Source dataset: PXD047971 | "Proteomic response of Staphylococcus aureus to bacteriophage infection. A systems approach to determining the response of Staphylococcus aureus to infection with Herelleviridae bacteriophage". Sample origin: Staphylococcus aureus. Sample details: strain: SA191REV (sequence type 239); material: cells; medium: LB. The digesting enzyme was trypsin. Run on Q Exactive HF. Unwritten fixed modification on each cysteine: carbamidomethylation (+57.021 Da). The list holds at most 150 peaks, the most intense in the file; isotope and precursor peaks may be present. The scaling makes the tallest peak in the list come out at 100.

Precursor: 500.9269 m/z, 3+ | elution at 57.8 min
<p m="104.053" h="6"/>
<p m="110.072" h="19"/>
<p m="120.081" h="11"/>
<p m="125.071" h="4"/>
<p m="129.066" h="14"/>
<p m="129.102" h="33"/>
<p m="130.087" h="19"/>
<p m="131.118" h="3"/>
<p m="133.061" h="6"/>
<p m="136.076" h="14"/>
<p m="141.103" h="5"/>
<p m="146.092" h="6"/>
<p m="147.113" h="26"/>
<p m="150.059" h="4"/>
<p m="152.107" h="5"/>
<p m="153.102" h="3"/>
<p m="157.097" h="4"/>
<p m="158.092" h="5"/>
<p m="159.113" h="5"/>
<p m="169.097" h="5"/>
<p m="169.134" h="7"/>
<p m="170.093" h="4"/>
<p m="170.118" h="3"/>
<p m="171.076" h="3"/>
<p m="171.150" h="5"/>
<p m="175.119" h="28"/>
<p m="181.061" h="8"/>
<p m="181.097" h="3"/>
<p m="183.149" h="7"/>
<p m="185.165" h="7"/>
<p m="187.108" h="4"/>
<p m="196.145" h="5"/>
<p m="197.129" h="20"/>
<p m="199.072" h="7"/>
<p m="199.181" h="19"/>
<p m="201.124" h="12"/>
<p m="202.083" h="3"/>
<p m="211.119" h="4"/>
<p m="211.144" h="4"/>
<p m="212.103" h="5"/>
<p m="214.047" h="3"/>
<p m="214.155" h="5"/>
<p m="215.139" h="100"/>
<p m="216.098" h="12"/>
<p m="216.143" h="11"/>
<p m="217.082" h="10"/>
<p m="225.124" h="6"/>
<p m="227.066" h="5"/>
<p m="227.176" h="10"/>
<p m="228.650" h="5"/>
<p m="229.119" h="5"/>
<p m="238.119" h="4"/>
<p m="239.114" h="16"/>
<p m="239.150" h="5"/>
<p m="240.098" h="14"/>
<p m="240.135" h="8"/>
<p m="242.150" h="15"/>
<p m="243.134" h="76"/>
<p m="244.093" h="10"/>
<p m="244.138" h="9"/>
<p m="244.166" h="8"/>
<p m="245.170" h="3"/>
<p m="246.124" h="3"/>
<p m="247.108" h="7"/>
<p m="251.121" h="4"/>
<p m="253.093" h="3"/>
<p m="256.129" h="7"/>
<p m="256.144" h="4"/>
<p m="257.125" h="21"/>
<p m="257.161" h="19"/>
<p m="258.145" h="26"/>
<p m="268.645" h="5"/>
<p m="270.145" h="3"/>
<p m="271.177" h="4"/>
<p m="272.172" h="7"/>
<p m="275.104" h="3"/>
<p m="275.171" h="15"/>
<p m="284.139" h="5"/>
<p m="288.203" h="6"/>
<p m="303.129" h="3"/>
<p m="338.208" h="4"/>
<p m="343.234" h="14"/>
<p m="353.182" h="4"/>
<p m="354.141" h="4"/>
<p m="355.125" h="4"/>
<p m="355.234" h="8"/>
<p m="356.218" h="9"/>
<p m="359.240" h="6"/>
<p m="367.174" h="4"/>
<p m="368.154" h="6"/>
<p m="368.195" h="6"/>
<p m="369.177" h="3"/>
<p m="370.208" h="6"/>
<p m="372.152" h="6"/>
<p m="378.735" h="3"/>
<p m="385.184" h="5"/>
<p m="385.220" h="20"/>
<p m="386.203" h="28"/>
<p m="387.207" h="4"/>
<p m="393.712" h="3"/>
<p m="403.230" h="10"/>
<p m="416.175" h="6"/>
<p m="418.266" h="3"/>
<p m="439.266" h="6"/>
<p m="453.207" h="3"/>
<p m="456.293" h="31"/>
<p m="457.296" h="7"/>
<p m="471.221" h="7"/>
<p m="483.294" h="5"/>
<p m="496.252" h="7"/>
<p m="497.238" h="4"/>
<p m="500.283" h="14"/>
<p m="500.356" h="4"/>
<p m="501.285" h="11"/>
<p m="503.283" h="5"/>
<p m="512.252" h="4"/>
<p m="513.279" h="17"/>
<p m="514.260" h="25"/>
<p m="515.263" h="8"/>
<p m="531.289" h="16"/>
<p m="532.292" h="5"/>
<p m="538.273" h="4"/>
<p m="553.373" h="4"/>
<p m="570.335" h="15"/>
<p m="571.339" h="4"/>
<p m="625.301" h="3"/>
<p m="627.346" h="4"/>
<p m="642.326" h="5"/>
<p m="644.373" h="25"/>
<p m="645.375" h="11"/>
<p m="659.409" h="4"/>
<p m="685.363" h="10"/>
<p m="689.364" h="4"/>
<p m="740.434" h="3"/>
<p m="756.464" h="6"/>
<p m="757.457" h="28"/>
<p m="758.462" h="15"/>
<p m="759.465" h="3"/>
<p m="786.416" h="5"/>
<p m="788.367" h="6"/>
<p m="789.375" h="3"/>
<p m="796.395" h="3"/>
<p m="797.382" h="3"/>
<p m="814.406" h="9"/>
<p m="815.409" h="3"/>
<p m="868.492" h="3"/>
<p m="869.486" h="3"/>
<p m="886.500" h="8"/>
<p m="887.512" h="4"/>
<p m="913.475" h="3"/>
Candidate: TNSSVVVEDNPAIR (90%)
PTMs: none
Precursor mass error: +0.6 ppm
Explained intensity: 13%
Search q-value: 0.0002
Protein match: Large ribosomal subunit protein uL30 (rpmD, P0A0F9)
Location: 31-44
Organism: Staphylococcus aureus
Order not shown by the fragments: T1-N2, S4-V6
Marked peaks: 158.092: y1-NH3; 175.119: y1; 199.072: b2-NH3; 216.098: b2; 228.650: y4(2+); 271.177: y2-NH3; 288.203: y2; 303.129: b3; 359.240: y3; 372.152: b4-H2O; 439.266: y4-NH3; 456.293: y4; 457.296: y4 isotope; 471.221: b5-H2O; 570.335: y5; 571.339: y5 isotope; 685.363: y6; 796.395: y7-H2O; 797.382: y7-NH3; 814.406: y7; 815.409: y7 isotope; 913.475: y8